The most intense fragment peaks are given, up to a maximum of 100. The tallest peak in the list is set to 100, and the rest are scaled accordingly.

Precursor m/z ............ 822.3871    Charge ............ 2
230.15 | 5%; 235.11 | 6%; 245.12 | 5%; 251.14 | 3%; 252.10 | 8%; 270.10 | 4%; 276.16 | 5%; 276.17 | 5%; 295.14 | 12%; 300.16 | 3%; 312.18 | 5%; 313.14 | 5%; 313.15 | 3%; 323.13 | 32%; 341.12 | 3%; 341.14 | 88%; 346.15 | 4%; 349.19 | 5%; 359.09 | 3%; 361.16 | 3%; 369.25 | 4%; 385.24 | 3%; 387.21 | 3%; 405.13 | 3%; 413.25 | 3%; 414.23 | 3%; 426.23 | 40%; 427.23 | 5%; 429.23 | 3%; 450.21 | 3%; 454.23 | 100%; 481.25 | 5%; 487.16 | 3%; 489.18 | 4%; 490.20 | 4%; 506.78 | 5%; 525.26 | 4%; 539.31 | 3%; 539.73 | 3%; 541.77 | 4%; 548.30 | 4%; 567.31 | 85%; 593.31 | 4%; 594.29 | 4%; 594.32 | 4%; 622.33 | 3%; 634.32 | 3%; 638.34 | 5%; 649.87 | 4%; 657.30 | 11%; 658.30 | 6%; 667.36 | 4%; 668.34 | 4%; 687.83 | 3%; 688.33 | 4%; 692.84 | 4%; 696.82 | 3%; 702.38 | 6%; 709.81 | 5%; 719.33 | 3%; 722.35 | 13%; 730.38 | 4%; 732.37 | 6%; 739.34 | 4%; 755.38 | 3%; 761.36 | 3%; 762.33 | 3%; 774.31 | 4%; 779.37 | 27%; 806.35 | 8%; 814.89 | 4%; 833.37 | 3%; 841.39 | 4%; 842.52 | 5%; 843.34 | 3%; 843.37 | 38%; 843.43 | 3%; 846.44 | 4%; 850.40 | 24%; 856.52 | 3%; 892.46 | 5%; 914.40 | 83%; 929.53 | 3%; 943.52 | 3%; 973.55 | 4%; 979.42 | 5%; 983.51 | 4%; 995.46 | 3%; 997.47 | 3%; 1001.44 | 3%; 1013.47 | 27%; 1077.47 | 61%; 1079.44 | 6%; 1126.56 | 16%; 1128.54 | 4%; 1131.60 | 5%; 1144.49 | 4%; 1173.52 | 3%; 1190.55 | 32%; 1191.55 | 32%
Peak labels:
252.10  b3-H2O
276.17  y2
313.15  a4
323.13  b4-H2O
341.14  b4
426.23  a5
454.23  b5
567.31  b6
593.31  y5-CH4SO
657.30  y5
702.38  a7
722.35  y13-H2O²⁺
730.38  b7
779.37  y7-CH4SO
843.37  y7
850.40  y8-CH4SO
914.40  y8
1013.47  y9-CH4SO
1077.47  y9
1126.56  y10-CH4SO
1173.52  y10-NH3
1190.55  y10
1191.55  y10 iso1
Peptide call: [Gln->pyro-Glu]-QASALLYAGESM[Oxidation]FTR, confident
Chemical formula: C72H110N18O24S
Calculated mass: 1642.7661 Da
Precursor error: -3.9 ppm
Explained intensity: 70%
Bonds covered: 7 of 14
Taxon: Mus musculus
Precursor neutral mass: 1642.760 Da

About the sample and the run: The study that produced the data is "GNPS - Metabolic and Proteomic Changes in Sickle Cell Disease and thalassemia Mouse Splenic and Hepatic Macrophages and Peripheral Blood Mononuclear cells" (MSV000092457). Organism of origin: Mus musculus. The study asks how macrophage metabolism and proteome are reprogrammed in two mouse models of beta-globin disorders: Berkeley sickle cell mice (Berk-ss) and beta-thalassemia mice (Hbbth3/+). Both are compared with background C57BL6/J mice. Spleen macrophages, liver macrophages and peripheral blood mononuclear cells were profiled by metabolomics and proteomics. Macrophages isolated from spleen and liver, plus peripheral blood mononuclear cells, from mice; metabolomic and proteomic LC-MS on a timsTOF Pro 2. The sample: material: spleen macrophages; health: beta-thalassemia; genotype: Hbbth3/+ (heterozygous beta1/beta2 globin deletion). Proteolysis was carried out with trypsin. Measured on timsTOF Pro 2.